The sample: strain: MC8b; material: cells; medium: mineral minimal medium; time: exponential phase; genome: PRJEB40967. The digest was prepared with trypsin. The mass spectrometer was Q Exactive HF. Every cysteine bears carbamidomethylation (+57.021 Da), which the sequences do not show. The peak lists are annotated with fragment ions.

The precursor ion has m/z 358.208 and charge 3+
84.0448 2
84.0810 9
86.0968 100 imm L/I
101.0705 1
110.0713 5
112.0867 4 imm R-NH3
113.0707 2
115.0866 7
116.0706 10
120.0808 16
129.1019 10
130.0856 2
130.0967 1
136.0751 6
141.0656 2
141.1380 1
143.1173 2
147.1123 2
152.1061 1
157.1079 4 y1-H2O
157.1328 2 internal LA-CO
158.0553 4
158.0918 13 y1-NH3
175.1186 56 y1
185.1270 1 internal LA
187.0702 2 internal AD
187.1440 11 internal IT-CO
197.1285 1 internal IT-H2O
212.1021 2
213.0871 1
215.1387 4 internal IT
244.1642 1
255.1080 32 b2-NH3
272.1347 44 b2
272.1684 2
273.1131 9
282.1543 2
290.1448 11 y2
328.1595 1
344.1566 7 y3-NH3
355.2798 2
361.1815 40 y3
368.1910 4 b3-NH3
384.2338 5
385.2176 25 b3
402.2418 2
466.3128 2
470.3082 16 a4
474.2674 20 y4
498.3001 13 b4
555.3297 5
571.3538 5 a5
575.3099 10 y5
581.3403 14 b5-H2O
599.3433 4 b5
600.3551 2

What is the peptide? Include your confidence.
{"DRIITLADR": 0.99}

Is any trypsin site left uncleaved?
The number of missed sites is 1: after R2.

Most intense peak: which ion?
m/z 86.0968, ion imm L/I, the immonium ion of leucine or isoleucine.